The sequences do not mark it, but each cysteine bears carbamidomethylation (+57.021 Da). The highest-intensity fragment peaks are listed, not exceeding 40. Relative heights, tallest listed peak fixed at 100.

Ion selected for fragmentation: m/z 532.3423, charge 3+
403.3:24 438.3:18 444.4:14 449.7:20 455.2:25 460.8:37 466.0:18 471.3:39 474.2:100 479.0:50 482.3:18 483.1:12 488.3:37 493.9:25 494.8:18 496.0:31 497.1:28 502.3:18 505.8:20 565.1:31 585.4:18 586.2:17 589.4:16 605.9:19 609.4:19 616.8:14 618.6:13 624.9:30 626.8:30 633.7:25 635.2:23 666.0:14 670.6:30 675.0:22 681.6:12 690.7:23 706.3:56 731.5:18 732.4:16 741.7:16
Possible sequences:
- LAAAVVKGRKVAANVK (confidence 99%)
Elemental formula: C71H131N23O18 | Calculated monoisotopic mass: 1594.0042 Da | Precursor error: +0.5 ppm | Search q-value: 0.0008 | Taxon: Schizosaccharomyces pombe
Ions assigned:
403.3 24 none
438.3 18 none
444.4 14 none
449.7 20 none
455.2 25 none
460.8 37 none
466.0 18 none
471.3 39 none
474.2 100 none
479.0 50 none
482.3 18 none
483.1 12 none
488.3 37 none
493.9 25 none
494.8 18 none
496.0 31 none
497.1 28 none
502.3 18 y5+
505.8 20 none
565.1 31 none
585.4 18 y11++
586.2 17 none
589.4 16 none
605.9 19 none
609.4 19 none
616.8 14 none
618.6 13 b13++
624.9 30 none
626.8 30 none
633.7 25 none
635.2 23 y12++
666.0 14 none
670.6 30 y13++
675.0 22 none
681.6 12 none
690.7 23 none
706.3 56 y14++
731.5 18 none
732.4 16 none
741.7 16 y15++

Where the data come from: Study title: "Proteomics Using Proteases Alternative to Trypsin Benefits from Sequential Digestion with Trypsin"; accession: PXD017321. The sample material stems from Schizosaccharomyces pombe OY26. Conditions of this sample: strain: oy26; material: whole cell lysate; extract: in-gel digest with AspN. Protein cleavage by Asp-N. Mass spectrometer: LTQ Orbitrap Elite. Fragmentation method: CID. MS2 resolution: low (0.5 m/z tolerance).